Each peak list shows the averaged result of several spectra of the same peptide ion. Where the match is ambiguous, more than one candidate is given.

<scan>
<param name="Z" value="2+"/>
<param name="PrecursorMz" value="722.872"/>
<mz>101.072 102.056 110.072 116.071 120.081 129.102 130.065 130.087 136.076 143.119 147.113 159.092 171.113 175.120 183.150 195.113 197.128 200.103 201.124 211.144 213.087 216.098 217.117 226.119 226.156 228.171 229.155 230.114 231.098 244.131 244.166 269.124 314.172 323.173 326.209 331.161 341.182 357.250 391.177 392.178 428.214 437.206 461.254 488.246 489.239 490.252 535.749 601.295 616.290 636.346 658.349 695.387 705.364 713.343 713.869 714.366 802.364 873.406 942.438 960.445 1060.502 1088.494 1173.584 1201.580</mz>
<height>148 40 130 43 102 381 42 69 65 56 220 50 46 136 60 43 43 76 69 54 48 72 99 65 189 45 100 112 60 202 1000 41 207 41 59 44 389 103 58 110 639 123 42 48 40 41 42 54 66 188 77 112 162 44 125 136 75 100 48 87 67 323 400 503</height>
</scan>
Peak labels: imm(Q) = 101.072 | a1 = 102.056 | y1-H2O = 129.102 | y1-NH3 = 130.087 | y1 = 147.113 | imm(W) = 159.092 | internal LP-CO = 183.150 | internal AQ = 200.103 | internal LP = 211.144 | internal SQ = 216.098 | y2-H2O = 226.156 | y2 = 244.166 | b2-NH3 = 269.124 | y3 = 357.250 | b7(2+) = 437.206 | b9-H2O(2+) = 535.749 | b10(2+) = 601.295 | b5 = 616.290 | y11(2+) = 658.349 | precursor-H2O(2+) = 713.869 | precursor-NH3(2+) = 714.366 | b6 = 802.364 | b7 = 873.406 | b8 = 960.445 | a9 = 1060.502 | b9 = 1088.494 | a10 = 1173.584 | b10 = 1201.580
Sequence: ERMAQWASQLPK
Confidence: almost certain
Intensity explained: 55%
Backbone bonds with an ion: 8 of 11
Protein match: Fe(3+) dicitrate-binding periplasmic protein FecB (fecB, P15028)
Species: Escherichia coli
Residues whose order the peaks leave open: R2-Q5

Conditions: In terms of species, the sample is from Escherichia coli. Fragmentation type: HCD.